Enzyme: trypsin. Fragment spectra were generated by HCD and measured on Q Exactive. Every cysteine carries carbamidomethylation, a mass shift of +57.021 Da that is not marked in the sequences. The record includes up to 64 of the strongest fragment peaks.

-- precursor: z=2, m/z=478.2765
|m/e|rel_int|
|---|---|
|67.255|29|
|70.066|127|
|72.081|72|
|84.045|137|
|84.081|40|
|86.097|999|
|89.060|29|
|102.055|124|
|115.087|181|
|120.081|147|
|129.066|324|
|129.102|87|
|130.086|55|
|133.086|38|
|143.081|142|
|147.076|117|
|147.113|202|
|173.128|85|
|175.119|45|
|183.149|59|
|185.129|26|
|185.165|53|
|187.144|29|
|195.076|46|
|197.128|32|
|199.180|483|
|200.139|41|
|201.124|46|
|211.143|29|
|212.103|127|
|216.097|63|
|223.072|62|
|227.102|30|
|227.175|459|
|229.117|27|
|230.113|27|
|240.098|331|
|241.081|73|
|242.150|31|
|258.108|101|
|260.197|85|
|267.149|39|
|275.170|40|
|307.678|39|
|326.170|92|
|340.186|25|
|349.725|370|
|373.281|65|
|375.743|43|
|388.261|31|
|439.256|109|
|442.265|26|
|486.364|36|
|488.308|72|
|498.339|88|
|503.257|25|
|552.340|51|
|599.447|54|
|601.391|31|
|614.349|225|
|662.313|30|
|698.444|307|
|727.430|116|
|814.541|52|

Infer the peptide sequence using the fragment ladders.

The neutral mass calculated from the precursor m/z 478.2765 and charge 2+ is 954.538 Da.

y fragments, read from the C-terminus, starting with one water and one proton (19.018):
y1 147.113: +128.095 = K
y2 260.197: +113.084 = L/I
y3 373.281: +113.084 = L/I
y4 488.308: +115.027 = D
y5 601.391: +113.083 = L/I
y6 698.444: +97.053 = P
MH+ exceeds the last y ion by 257.10, corresponding to a gap (could be A + W, or C(+57.02) + P, or E + Q, in either order)

That gives <gap 257.10>PLDLLK; these steps do not settle the rest. L stands for leucine or isoleucine, which have the same mass.

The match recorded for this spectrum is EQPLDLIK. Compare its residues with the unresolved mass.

The gap of 257.10 is EQ, calculated 257.101.
Total: 954.539 Da calculated, 954.538 Da from the precursor.

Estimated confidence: almost certain
What each peak is: [(70.066, "imm P"), (84.045, "imm E-H2O"), (84.081, "imm K-NH3"), (86.097, "imm L/I"), (102.055, "a1"), (129.102, "y1-H2O"), (130.086, "y1-NH3"), (147.113, "y1"), (183.149, "internal PL-CO"), (199.180, "internal LI-CO"), (201.124, "internal LD-CO"), (211.143, "internal PL"), (227.175, "internal LI"), (229.117, "internal LD"), (230.113, "a2"), (240.098, "b2-H2O"), (241.081, "b2-NH3"), (258.108, "b2"), (260.197, "y2"), (326.170, "internal PLD"), (349.725, "y6++"), (373.281, "y3"), (439.256, "internal PLDL"), (488.308, "y4"), (552.340, "internal PLDLI"), (601.391, "y5"), (698.444, "y6")]